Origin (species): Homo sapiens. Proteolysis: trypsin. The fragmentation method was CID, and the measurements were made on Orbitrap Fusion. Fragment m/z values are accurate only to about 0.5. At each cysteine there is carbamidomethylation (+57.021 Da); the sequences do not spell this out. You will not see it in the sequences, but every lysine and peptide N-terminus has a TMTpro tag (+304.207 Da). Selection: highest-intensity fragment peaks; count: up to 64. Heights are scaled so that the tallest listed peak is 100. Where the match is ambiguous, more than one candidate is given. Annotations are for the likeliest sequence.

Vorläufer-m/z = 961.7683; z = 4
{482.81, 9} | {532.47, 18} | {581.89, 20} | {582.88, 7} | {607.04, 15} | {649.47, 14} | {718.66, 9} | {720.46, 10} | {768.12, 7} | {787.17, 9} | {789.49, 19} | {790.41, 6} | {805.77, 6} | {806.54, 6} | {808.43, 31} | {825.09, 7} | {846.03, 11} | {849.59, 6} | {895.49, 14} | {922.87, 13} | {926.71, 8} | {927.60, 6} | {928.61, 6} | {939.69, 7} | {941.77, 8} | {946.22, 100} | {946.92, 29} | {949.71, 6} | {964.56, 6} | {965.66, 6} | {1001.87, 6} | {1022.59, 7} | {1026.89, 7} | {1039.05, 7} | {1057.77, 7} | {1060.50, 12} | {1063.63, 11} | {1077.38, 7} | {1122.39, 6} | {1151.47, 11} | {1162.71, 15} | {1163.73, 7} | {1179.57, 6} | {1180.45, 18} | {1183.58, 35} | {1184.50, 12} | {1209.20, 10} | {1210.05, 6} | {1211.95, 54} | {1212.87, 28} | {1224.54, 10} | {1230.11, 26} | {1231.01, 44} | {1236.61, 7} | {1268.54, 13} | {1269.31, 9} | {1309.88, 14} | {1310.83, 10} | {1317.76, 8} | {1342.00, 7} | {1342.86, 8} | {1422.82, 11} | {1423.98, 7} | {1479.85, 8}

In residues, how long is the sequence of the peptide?
Residue count: 27.

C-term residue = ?
K (lysine).

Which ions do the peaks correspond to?
b6++ = 482.81 | b7++ = 532.47 | b8++ = 581.89 | y5++ = 607.04 | b3 = 649.47 | y14+++ = 718.66 | b4 = 720.46 | y17+++ = 808.43 | b5 = 849.59 | y11++ = 922.87 | b6 = 964.56 | y13++ = 1026.89 | b17++ = 1057.77 | b7 = 1063.63 | y14++ = 1077.38 | b8 = 1162.71 | b8 isotope = 1163.73 | y16++ = 1183.58 | y17++ = 1211.95 | y5 = 1212.87 | b20++ = 1231.01 | y18++ = 1268.54 | y6-H2O or b9 = 1309.88 | y19++ = 1342.00 | b10 = 1422.82 | b10 isotope = 1423.98 | b11 = 1479.85

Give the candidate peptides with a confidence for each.
1. CLAAEDVVFIGPDTHAIQAM(ox)GDKIESK - confident, 99%

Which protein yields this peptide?
Propionyl-CoA carboxylase alpha chain, mitochondrial (PCCA, P05165), residues 155 to 181.